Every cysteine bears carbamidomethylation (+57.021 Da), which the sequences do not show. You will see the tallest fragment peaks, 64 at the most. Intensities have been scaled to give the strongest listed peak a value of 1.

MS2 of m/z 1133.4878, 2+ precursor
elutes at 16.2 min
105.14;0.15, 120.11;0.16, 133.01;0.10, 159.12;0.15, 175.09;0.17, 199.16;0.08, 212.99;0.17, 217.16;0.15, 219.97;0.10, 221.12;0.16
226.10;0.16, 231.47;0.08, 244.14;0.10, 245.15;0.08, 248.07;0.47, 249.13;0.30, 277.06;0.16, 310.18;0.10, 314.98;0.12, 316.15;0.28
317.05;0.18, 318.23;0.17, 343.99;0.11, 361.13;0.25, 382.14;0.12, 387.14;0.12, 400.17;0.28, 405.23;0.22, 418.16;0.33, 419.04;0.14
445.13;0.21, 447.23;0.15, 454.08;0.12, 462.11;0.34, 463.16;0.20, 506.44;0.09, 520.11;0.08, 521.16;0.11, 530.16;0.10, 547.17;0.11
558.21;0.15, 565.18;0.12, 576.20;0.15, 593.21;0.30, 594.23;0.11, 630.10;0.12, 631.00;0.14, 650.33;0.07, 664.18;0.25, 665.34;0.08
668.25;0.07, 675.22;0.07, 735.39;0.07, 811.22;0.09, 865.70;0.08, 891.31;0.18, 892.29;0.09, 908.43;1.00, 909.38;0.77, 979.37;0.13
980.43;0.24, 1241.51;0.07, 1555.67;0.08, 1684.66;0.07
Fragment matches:
| m/z | ion |
|---|---|
| 120.11 | F immonium |
| 159.12 | W immonium |
| 175.09 | y1 |
| 219.97 | a2 |
| 248.07 | b2 |
| 361.13 | y3 |
| 418.16 | b4-H2O |
| 445.13 | y4-NH3 |
| 462.11 | y4 |
| 547.17 | y10++ |
| 565.18 | b5-H2O |
| 576.20 | y5-NH3 |
| 593.21 | y5 |
| 594.23 | y5 13C |
| 664.18 | y6 |
| 665.34 | y6 13C |
| 811.22 | y7 |
| 891.31 | y8-NH3 |
| 892.29 | y8-NH3 13C |
| 908.43 | y8 |
| 979.37 | y9 |
What it could be:
  SCSTFEQWFNAPFAMTGER [confident, 99%]
Modifications: only the fixed ones; Elemental formula: C100H140N26O31S2; Monoisotopic mass: 2264.9619 Da; Precursor mass error: -0.4 ppm

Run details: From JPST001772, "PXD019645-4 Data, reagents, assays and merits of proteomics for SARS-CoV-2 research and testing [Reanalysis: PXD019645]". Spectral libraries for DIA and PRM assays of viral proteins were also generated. The protease here was trypsin. The experiment used Orbitrap Fusion Lumos as its mass spectrometer. Fragment m/z values are accurate only to about 0.5.